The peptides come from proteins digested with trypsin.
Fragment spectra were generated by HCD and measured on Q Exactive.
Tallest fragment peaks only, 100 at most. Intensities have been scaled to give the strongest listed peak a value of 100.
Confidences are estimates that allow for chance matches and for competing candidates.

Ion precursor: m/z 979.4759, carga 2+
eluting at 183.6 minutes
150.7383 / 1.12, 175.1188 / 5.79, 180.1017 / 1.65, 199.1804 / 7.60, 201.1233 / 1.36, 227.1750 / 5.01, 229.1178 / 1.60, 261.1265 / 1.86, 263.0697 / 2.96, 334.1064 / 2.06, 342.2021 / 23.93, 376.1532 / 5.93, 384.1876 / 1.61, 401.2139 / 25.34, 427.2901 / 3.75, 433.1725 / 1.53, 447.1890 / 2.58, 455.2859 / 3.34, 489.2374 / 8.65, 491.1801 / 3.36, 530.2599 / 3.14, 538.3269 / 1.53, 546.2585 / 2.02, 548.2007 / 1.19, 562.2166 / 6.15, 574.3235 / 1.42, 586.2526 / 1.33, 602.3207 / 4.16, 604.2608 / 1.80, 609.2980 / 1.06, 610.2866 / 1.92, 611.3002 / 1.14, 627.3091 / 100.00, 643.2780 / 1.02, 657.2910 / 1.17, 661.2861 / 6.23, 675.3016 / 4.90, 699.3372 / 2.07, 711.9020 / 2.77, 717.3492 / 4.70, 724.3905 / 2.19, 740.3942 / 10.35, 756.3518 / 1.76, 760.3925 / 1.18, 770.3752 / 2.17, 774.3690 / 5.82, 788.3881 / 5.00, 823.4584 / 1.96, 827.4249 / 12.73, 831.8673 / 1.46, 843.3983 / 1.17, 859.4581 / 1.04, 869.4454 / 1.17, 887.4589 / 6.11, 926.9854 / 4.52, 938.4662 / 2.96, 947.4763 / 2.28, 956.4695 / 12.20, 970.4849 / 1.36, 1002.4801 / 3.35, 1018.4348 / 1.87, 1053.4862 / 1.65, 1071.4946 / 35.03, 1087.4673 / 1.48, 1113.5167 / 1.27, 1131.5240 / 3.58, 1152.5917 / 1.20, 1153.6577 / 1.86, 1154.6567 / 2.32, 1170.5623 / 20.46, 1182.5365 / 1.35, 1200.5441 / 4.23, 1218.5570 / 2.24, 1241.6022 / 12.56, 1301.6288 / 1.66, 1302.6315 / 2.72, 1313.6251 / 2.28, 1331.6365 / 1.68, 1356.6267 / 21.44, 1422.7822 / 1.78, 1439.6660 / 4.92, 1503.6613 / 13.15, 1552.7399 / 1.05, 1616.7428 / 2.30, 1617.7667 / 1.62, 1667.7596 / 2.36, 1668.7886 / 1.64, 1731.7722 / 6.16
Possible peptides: {"ILDLM(ox)DAVDESIPEPER": 0.99}
PTMs: oxidation on M5
Monoisotopic mass: 1956.9350 Da
Backbone bonds with an ion: 14 of 16
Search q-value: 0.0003
Neutral mass: 1956.937 Da
Peak identities: 175.12: y1+, 401.21: y3+, 530.26: y4+, 627.31: y5+, 740.39: y6+, 827.42: y7+, 956.47: y8+, 1071.49: y9+, 1170.56: y10+, 1241.60: y11+, 1356.63: y12+, 1503.66: y13+, 1616.74: y14+, 1731.77: y15+, 227.18: b2+, 342.20: b3+, 455.29: b4+, 602.32: b5+, 717.35: b6+, 788.39: b7+, 887.46: b8+, 1002.48: b9+, 1131.52: b10+, 1218.56: b11+, 1331.64: b12+, 384.19: y3-NH3+, 609.30: y5-H2O+, 610.29: y5-NH3+, 1053.49: y9-H2O+, 1439.67: y13-CH4SO+, 1552.74: y14-CH4SO+, 1667.76: y15-CH4SO+, 538.33: b5-CH4SO+, 699.34: b6-H2O+, 724.39: b7-CH4SO+, 770.38: b7-H2O+, 823.46: b8-CH4SO+, 869.45: b8-H2O+, 1113.52: b10-H2O+, 1200.54: b11-H2O+, 1313.63: b12-H2O+, 199.18: a2+, 427.29: a4+, 574.32: a5+, 760.39: a7+, 859.46: a8+, 947.48: precursor-CH4SO++, 201.12: internal SI, 229.12: internal LD, 261.13: internal LM(ox), 263.07: internal M(ox)D, 334.11: internal M(ox)DA, 376.15: internal DLM(ox), 433.17: internal M(ox)DAV, 447.19: internal LM(ox)DA, 489.24: internal LDLM(ox), 491.18: internal DLM(ox)D, 611.30: y5-NH3+ 13C, 1617.77: y14+ 13C, 1668.79: y15-CH4SO+ 13C